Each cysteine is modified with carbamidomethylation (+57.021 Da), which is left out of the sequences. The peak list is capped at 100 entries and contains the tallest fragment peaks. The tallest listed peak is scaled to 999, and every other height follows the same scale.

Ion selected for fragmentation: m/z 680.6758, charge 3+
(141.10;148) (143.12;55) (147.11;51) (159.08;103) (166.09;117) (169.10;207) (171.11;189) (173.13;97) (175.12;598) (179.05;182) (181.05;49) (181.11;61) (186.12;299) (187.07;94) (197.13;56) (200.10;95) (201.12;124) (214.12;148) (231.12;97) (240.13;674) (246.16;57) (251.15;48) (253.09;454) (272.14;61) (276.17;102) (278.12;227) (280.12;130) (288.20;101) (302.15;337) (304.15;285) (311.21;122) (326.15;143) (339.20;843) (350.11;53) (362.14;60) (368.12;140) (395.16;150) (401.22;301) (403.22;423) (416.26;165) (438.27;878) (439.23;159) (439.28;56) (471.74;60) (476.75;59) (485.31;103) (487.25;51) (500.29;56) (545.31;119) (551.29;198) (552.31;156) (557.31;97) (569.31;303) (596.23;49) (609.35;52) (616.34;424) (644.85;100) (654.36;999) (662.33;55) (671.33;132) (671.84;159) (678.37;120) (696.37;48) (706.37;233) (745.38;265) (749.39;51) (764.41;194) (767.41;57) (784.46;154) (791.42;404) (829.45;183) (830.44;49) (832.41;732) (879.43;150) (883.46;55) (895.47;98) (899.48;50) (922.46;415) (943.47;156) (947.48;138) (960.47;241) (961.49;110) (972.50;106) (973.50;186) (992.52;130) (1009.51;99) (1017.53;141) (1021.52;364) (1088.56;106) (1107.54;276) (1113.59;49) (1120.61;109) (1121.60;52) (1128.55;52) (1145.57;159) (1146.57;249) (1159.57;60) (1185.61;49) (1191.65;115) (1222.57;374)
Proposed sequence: TSHLLGSAQGGAQSEAEQLR
Estimated probability: 99%
PTMs: none; Chemical formula: C83H138N28O32; Mass error: +1.2 ppm; Share of listed intensity explained: 23%; Precursor neutral mass: 2039.006 Da; Order not fixed by the main ion series: T1-H3
Assignments:
175.12 y1
288.20 y2
326.15 b3
416.26 y3
439.23 b4
471.74 y8-H2O++
476.75 b10++
545.31 y4
552.31 b5
609.35 b6
616.34 y5
678.37 b7-H2O
696.37 b7
745.38 y6
749.39 b8-H2O
767.41 b8
832.41 y7
895.47 b9
943.47 y8-NH3
960.47 y8
961.49 y19-NH3++
1009.51 b11
1128.55 y11-NH3
1145.57 y11

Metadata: Organism of origin: Myxococcus xanthus DK 1622. Experimental condition: strain: DK1622 derivative. Enzymatic digestion was performed using trypsin. The instrument used was Q Exactive.